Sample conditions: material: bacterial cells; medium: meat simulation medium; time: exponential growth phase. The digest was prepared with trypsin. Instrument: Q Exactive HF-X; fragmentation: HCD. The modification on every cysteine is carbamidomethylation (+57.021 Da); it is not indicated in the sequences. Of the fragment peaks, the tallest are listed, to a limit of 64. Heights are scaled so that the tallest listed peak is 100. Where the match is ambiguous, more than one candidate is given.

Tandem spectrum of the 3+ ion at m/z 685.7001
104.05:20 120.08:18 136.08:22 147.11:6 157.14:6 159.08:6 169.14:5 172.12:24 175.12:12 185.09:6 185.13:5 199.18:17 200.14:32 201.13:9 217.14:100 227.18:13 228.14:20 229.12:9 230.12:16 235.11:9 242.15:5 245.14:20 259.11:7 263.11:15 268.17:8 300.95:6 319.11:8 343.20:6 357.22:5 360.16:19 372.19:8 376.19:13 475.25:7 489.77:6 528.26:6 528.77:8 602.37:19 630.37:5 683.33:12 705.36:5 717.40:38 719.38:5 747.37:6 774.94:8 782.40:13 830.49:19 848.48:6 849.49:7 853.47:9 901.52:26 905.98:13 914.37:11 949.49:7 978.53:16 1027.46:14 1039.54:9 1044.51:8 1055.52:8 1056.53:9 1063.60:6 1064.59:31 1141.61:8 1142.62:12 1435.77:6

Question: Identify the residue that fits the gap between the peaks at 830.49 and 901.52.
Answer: That is a gap of 71.03, so it matches alanine (A) (residue mass 71.04).

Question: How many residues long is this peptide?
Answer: Length: 18 residues.

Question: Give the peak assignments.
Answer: immonium M = 104.05 | immonium F = 120.08 | immonium Y = 136.08 | AI-CO internal = 157.14 | y1 = 175.12 | AI internal = 185.13 | y3-NH3^2+ = 200.14 | LS internal = 201.13 | a2 = 217.14 | NI internal = 228.14 | ID internal = 229.12 | YA internal = 235.11 | b2 = 245.14 | SGN internal = 259.11 | DF internal = 263.11 | b3 = 360.16 | LSGN internal = 372.19 | IDF internal = 376.19 | y5 = 602.37 | y6 = 717.40 | y14^2+ = 774.94 | y7 = 830.49 | y8 = 901.52 | y16^2+ = 905.98 | y9 = 1064.59 | y13 = 1435.77

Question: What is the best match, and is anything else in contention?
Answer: MIDFLSGNIYAIN(+0.98)GEIKR
Estimated probability: 99%
Not ruled out: n/a